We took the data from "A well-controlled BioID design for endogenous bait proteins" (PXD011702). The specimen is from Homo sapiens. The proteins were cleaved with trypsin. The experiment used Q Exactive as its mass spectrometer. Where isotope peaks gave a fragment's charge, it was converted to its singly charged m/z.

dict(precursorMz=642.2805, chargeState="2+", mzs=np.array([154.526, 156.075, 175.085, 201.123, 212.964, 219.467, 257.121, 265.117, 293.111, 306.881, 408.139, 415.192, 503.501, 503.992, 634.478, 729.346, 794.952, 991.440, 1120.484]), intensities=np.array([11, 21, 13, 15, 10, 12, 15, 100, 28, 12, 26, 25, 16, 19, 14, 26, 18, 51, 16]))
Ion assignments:
- 156.075: y1
- 257.121: y2
- 265.117: a2
- 293.111: b2
- 408.139: b3
- 415.192: y4
- 729.346: y7
- 991.440: y9
- 1120.484: y10
Peptide call: YEDFSNLGTTH 99%
PTMs: none | Chemical formula: C56H78N14O21 | Monoisotopic mass: 1282.5466 Da | Share of listed intensity explained: 69% | Backbone bonds with an ion: 7 of 10 | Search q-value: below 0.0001 | Protein match: Cytochrome b-c1 complex subunit 2, mitochondrial (UQCRC2, P22695) | Observed mass: 1282.546 Da | Cleavage: one end was not made by the enzyme